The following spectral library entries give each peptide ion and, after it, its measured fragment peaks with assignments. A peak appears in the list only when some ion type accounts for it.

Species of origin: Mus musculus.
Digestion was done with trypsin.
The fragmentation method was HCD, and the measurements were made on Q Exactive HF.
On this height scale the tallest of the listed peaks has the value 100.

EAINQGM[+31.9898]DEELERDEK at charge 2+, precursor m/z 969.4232
129.102 ... 23 <y1-H2O>
147.113 ... 20 <y1>
173.092 ... 21 <a2>
183.076 ... 16 <b2-H2O>
201.087 ... 81 <b2>
228.134 ... 20 <int. IN>
243.109 ... 21 <int. NQ>
258.145 ... 44 <y2-H2O>
276.155 ... 64 <y2>
296.160 ... 16 <b3-H2O>
314.169 ... 21 <b3>
428.212 ... 13 <b4>
547.284 ... 31 <y4>
676.329 ... 28 <y5>
747.302 ... 22 <y12-NH3++>
789.412 ... 26 <y6>
804.327 ... 19 <y13-NH3++>
812.841 ... 63 <y13++>
860.868 ... 14 <y14-NH3++>
869.382 ... 43 <y14++>
904.899 ... 14 <y15++>
918.456 ... 16 <y7>
960.420 ... 96 <precursor-H2O++>
1047.491 ... 43 <y8>
1162.523 ... 19 <y9>
1325.561 ... 15 <y10>
1382.573 ... 100 <y11>
1493.602 ... 26 <y12-NH3>
1510.639 ... 23 <y12>
1624.677 ... 44 <y13>
1645.661 ... 13 <b14-NH3>
1662.693 ... 30 <b14>
Est. probability: 90%